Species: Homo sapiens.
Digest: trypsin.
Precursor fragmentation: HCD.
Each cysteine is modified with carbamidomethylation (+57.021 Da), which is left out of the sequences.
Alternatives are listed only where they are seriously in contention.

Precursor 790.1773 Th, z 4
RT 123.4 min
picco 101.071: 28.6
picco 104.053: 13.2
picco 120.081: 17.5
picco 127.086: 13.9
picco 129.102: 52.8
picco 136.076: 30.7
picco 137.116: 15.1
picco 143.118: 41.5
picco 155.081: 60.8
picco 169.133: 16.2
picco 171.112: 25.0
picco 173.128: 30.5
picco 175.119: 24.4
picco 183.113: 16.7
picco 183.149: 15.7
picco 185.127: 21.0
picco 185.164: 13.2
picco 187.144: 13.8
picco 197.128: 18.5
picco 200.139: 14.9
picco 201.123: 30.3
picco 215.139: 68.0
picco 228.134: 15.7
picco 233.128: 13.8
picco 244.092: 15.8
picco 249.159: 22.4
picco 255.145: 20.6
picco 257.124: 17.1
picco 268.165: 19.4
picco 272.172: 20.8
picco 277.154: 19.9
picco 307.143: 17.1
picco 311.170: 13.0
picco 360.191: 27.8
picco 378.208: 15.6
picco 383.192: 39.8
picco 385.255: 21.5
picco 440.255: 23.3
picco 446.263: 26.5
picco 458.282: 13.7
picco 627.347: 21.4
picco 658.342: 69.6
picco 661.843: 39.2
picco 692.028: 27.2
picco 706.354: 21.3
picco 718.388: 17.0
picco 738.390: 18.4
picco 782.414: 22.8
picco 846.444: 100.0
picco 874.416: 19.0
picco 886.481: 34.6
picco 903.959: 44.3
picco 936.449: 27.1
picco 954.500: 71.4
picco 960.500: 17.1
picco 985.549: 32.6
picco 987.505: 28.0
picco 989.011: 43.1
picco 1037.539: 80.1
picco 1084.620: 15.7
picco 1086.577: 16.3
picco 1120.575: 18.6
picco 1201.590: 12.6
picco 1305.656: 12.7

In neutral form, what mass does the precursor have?
3156.680 Da, the result of (m/z minus 1.00728) times 4.

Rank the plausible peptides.
* VTQQGLKMVVPGLDGAQIPRDPSQQELPR - 99%

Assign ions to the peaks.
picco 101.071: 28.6 [Q immonium]
picco 104.053: 13.2 [M immonium]
picco 120.081: 17.5 [?]
picco 127.086: 13.9 [int. PG-CO]
picco 129.102: 52.8 [?]
picco 136.076: 30.7 [?]
picco 137.116: 15.1 [?]
picco 143.118: 41.5 [int. GL-CO]
picco 155.081: 60.8 [int. PG]
picco 169.133: 16.2 [int. VP-CO]
picco 171.112: 25.0 [int. GL]
picco 173.128: 30.5 [a2]
picco 175.119: 24.4 [y1]
picco 183.113: 16.7 [b2-H2O]
picco 183.149: 15.7 [?]
picco 185.127: 21.0 [?]
picco 185.164: 13.2 [?]
picco 187.144: 13.8 [?]
picco 197.128: 18.5 [int. VP]
picco 200.139: 14.9 [?]
picco 201.123: 30.3 [b2]
picco 215.139: 68.0 [?]
picco 228.134: 15.7 [?]
picco 233.128: 13.8 [?]
picco 244.092: 15.8 [int. DGA]
picco 249.159: 22.4 [?]
picco 255.145: 20.6 [y2-NH3]
picco 257.124: 17.1 [int. QQ]
picco 268.165: 19.4 [int. PGL]
picco 272.172: 20.8 [y2]
picco 277.154: 19.9 [?]
picco 307.143: 17.1 [?]
picco 311.170: 13.0 [b3-H2O]
picco 360.191: 27.8 [?]
picco 378.208: 15.6 [?]
picco 383.192: 39.8 [int. PGLD]
picco 385.255: 21.5 [y3]
picco 440.255: 23.3 [?]
picco 446.263: 26.5 [?]
picco 458.282: 13.7 [int. KMVV]
picco 627.347: 21.4 [b6]
picco 658.342: 69.6 [?]
picco 661.843: 39.2 [y11²⁺]
picco 692.028: 27.2 [y19³⁺]
picco 706.354: 21.3 [?]
picco 718.388: 17.0 [y12²⁺]
picco 738.390: 18.4 [?]
picco 782.414: 22.8 [y13²⁺]
picco 846.444: 100.0 [y15²⁺]
picco 874.416: 19.0 [?]
picco 886.481: 34.6 [b8]
picco 903.959: 44.3 [y16²⁺]
picco 936.449: 27.1 [?]
picco 954.500: 71.4 [y8]
picco 960.500: 17.1 [y17²⁺]
picco 985.549: 32.6 [b9]
picco 987.505: 28.0 [?]
picco 989.011: 43.1 [y18²⁺]
picco 1037.539: 80.1 [y19²⁺]
picco 1084.620: 15.7 [b10]
picco 1086.577: 16.3 [?]
picco 1120.575: 18.6 [?]
picco 1201.590: 12.6 [?]
picco 1305.656: 12.7 [y11-NH3]

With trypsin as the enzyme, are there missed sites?
Cleavage was missed after K7 and R20, for a total of 2.

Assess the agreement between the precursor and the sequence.
The error is +2.8 ppm relative to the theoretical m/z of 790.1751.

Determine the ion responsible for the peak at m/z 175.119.
m/z 175.119 corresponds to y1, i.e. the last residue (R), charge 1+.

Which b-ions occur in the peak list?
b2, b6, b8, b9 and b10.